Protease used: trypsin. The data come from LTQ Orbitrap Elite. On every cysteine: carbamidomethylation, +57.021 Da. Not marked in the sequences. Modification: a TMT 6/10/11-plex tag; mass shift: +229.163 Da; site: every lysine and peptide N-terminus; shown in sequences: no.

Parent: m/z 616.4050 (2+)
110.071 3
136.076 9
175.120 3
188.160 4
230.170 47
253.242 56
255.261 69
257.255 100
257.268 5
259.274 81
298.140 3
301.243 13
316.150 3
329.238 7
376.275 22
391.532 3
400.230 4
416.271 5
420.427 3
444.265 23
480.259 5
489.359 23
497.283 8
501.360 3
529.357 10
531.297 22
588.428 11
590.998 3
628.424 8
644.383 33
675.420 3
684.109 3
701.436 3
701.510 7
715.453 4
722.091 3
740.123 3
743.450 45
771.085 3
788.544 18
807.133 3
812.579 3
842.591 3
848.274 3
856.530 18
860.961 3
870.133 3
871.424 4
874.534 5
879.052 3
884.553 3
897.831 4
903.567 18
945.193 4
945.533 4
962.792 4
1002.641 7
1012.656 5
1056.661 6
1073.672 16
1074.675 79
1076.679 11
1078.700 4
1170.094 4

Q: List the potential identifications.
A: VDSLVIK
Reliability: fairly confident
Could also be: nothing close

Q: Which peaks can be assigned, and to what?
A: 376.275 [y1], 489.359 [y2], 588.428 [y3], 701.510 [y4], 788.544 [y5], 903.567 [y6], 329.238 [b1], 444.265 [b2], 531.297 [b3], 644.383 [b4], 743.450 [b5], 856.530 [b6], 301.243 [a1], 416.271 [a2], 715.453 [a5], 298.140 [internal DSL-H2O], 316.150 [internal DSL], 230.170 [whole tag]
Looks chimeric with: VSLVYGQMNEPPGAR (3+, m/z 616.33): 175.120 [y1], 400.230 [y4], 497.283 [y5], 529.357 [b3], 628.424 [b4]